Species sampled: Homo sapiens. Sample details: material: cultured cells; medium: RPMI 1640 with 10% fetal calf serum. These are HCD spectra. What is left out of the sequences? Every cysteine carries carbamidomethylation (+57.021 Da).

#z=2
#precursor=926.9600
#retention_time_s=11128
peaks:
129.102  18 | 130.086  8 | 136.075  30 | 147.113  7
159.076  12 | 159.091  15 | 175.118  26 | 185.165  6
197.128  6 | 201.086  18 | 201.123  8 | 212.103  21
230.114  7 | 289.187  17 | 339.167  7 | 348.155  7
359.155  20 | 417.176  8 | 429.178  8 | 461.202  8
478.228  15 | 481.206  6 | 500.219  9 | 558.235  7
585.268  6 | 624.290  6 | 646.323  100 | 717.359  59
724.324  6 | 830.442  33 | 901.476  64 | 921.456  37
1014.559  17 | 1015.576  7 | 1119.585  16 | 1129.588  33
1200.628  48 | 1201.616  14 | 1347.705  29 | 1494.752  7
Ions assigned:
m/z 147.113: y1 +K
m/z 289.187: y3 +AA
m/z 646.323: y6 +PME
m/z 717.359: y7 +A
m/z 830.442: y8 +L
m/z 901.476: y9 +A
m/z 1014.559: y10 +I
m/z 1129.588: y11 +D
m/z 1200.628: y12 +A
m/z 1347.705: y13 +F
m/z 1494.752: y14 +F
m/z 159.076: b2 +AS
m/z 230.114: b3 +A
m/z 359.155: b4 +E
m/z 724.324: b7 +FFA
m/z 129.102: y1-H2O
m/z 130.086: y1-NH3
m/z 201.123: y2-NH3
m/z 212.103: b3-H2O
m/z 201.086: internal-AE
m/z 348.155: internal-AEF
m/z 429.178: internal-APME
m/z 481.206: internal-FFAD
m/z 500.219: internal-PMEAA
Call: ASAEFFADIALAPMEAAK - 99%
Elemental formula: C84H129N19O26S; Precursor mass error: -1.2 ppm; Cleavages seen: 13 of 17; Protein match: Solute carrier family 25 member 3 (SLC25A3, Q00325); Position in protein: 170-187; Stretches of unproven order: A1-S2, P13-E15